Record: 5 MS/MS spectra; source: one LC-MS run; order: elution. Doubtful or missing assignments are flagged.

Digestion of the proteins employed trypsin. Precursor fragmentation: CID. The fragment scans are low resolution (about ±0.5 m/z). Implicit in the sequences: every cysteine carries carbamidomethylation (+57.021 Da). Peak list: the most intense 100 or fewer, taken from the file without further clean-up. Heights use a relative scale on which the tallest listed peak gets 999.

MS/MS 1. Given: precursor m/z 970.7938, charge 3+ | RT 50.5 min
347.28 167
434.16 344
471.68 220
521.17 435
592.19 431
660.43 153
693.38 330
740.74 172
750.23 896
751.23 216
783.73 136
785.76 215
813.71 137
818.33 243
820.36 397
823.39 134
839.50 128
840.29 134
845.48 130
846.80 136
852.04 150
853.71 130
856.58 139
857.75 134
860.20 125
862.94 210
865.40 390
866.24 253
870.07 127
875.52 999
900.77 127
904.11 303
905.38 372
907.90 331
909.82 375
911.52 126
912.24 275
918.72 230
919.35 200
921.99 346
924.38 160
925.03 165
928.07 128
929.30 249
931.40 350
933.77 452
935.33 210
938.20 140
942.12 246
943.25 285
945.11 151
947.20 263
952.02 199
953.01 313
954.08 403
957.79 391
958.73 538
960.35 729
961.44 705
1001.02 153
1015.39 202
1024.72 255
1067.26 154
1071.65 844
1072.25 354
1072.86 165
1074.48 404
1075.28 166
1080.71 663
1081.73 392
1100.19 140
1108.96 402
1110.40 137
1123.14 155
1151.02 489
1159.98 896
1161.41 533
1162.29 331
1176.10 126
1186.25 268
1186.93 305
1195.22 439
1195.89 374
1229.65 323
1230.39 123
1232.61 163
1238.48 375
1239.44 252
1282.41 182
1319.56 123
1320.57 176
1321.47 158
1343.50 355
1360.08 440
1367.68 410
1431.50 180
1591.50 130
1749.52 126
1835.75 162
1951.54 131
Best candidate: ILQTDLSHSGQYSCSASNPLGTASSTAR picked at isotope +1 90%
Modifications: only the fixed ones
Molecular formula: C119H193N37O46S
Neutral mass: 2909.360 Da (M+1 peak)
Annotated peaks: 434.16 y4 | 521.17 y5 | 592.19 y6 | 693.38 y7 | 750.23 y8 | 960.35 y10 | 1074.48 y11 | 1161.41 y12 | 1232.61 y13 | 1319.56 y14 | 660.43 y14 2+ | 740.74 y15 2+ | 783.73 y16 2+ | 865.40 y17 2+ | 929.30 y18 2+ | 957.79 y19 2+ | 1343.50 b12 | 839.50 b15 2+ | 1835.75 b17 | 918.72 b17 2+ | 1080.71 b20 2+ | 1108.96 b21 2+ | 1159.98 b22 2+ | 1195.22 b23 2+ | 1238.48 b24 2+ | 1282.41 b25 2+ | 1229.65 b24-H2O 2+ | 347.28 y7 2+ or y3 | 1015.39 b19-NH3 2+ or b19-H2O 2+ | 751.23 y8 13C | 1075.28 y11 13C | 1162.29 y12 13C

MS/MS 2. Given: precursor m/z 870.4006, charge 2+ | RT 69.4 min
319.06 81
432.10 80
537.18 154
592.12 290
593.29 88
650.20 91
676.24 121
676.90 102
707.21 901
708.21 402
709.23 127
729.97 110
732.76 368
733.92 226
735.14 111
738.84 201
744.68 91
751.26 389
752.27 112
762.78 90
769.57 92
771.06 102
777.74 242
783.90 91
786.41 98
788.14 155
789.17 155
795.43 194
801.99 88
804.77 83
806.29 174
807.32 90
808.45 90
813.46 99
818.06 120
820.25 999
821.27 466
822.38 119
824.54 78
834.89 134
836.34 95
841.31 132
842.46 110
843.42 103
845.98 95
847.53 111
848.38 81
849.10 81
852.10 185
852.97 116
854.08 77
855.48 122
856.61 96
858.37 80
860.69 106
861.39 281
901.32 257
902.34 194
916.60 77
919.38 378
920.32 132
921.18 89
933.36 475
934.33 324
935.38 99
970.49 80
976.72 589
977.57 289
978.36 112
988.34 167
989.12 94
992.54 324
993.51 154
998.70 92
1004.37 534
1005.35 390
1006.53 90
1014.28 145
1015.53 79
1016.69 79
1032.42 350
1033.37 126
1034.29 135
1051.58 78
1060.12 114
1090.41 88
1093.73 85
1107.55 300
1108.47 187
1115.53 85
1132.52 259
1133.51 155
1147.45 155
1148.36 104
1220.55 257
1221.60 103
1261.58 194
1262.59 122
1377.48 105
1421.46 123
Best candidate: GFGTDEQAIIDCLGSR picked at isotope +1 45%; else GFGTDEQ[Deamidated]AIIDCLGSR 30%
Neutral mass: 1738.787 Da (M+1 peak)
Annotated peaks, assuming the first: 319.06 y3 | 432.10 y4 | 592.12 y5 | 707.21 y6 | 820.25 y7 | 933.36 y8 | 1004.37 y9 | 1132.52 y10 | 1261.58 y11 | 841.31 y15 2+ | 806.29 b8 | 919.38 b9 | 1032.42 b10 | 1147.45 b11 | 788.14 b8-H2O | 901.32 b9-H2O | 593.29 y5 13C | 708.21 y6 13C | 807.32 b8 13C | 821.27 y7 13C | 920.32 b9 13C | 934.33 y8 13C | 1005.35 y9 13C | 1033.37 b10 13C | 1133.51 y10 13C | 1148.36 b11 13C | 1262.59 y11 13C

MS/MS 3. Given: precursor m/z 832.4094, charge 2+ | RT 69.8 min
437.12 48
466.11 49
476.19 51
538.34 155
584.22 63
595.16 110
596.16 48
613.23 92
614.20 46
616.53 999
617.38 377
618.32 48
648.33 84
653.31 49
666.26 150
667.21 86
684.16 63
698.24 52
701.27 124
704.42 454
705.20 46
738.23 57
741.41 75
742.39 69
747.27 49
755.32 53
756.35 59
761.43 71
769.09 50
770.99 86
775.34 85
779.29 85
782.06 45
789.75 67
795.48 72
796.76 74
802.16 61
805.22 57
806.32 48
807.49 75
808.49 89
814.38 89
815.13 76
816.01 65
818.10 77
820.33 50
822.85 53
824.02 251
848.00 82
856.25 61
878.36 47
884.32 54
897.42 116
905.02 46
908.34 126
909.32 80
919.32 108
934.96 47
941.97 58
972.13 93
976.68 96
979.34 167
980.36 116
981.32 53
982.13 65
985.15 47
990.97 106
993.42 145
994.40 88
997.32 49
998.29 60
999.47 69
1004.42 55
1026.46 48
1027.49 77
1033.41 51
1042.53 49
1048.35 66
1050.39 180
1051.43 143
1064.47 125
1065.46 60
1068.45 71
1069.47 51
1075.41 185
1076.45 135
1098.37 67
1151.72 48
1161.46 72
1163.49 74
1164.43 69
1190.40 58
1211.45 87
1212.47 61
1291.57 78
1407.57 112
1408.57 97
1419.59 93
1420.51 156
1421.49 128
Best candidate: N[Deamidated]QEQLAAELAEFTAK 55%; else NQEQLAAELAEFTAK picked at isotope +1 15%; else NQ[Deamidated]EQLAAELAEFTAK 15%; else NQEQ[Deamidated]LAAELAEFTAK 10%
Neutral mass: 1662.804 Da
Annotated peaks, assuming the first: 466.11 y4 | 595.16 y5 | 666.26 y6 | 779.29 y7 | 908.34 y8 | 979.34 y9 | 1050.39 y10 | 1163.49 y11 | 1291.57 y12 | 1420.51 y13 | 756.35 b7 | 998.29 b9 | 1033.41 y10-NH3 | 738.23 b7-H2O | 909.32 y8 13C | 1051.43 y10 13C | 1164.43 y11 13C | 1421.49 y13 13C

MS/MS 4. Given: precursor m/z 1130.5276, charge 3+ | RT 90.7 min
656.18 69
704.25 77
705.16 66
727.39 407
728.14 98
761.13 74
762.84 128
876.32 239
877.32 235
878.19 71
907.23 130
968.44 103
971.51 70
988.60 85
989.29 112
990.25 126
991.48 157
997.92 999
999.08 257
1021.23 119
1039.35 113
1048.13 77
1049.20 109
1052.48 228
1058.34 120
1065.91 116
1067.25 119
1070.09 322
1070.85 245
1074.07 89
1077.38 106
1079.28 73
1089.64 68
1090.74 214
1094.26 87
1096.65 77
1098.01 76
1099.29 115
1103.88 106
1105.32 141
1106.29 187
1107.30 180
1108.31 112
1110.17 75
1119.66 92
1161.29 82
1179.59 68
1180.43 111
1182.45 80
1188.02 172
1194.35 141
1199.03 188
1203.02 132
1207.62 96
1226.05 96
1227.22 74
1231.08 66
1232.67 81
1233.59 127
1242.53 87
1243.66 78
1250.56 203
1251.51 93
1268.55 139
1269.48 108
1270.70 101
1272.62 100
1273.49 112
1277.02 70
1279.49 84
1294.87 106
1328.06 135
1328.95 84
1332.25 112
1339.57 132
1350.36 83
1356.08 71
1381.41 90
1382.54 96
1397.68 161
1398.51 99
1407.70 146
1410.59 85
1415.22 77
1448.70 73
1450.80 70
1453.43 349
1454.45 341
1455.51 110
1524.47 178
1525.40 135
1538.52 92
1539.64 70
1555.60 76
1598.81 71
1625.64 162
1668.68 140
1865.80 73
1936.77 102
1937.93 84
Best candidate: YTIVVSATASDAAPLQ[Deamidated]YLAPYSGCSMGEYFR 40%
Neutral mass: 3388.561 Da
Annotated peaks: 1049.20 y8 | 1106.29 y9 | 1453.43 y12 | 727.39 y12 2+ | 1524.47 y13 | 762.84 y13 2+ | 1070.09 y18 2+ | 1199.03 y21 2+ | 1242.53 y22 2+ | 1407.70 y26 2+ | 1179.59 b12 | 1250.56 b13 | 1865.80 b18 | 1936.77 b19 | 1099.29 b21 2+ | 1294.87 b25 2+ | 1251.51 b13 13C | 1454.45 y12 13C | 1525.40 y13 13C | 1937.93 b19 13C

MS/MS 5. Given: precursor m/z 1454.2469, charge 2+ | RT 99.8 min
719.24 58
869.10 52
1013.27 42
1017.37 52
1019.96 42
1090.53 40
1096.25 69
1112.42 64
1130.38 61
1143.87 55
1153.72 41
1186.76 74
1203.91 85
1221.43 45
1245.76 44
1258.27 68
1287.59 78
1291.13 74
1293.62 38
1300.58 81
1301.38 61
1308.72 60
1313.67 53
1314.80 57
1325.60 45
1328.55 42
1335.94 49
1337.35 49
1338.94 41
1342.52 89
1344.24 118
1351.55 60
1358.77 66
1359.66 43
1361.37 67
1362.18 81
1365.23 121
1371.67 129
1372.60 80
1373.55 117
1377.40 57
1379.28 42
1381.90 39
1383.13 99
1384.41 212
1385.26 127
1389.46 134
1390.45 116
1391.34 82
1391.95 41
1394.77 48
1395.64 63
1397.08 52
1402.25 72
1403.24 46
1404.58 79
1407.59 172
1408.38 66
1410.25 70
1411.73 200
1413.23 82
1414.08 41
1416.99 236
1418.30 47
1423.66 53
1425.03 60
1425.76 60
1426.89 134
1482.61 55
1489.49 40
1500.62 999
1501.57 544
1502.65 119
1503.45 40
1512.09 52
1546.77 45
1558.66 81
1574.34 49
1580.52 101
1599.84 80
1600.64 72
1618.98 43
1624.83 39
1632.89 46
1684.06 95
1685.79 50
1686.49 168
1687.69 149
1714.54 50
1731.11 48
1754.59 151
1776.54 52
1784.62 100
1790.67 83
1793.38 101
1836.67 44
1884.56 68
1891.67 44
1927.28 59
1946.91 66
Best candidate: GLYGINEDVFLSVPCILGQN[Deamidated]GISDVVK 80%; else GLYGINEDVFLSVPCILGQ[Deamidated]NGISDVVK 10%
Neutral mass: 2906.479 Da
Annotated peaks, assuming the first: 1017.37 y10 | 1130.38 y11 | 1500.62 y14 | 1599.84 y15 | 1946.91 y18 | 1221.43 b11 | 1308.72 b12 | 1407.59 b13 | 1112.42 y11-H2O | 1482.61 y14-H2O | 1090.53 b10-H2O | 1389.46 b13-H2O | 719.24 a7 | 1390.45 b13-H2O 13C | 1501.57 y14 13C | 1600.64 y15 13C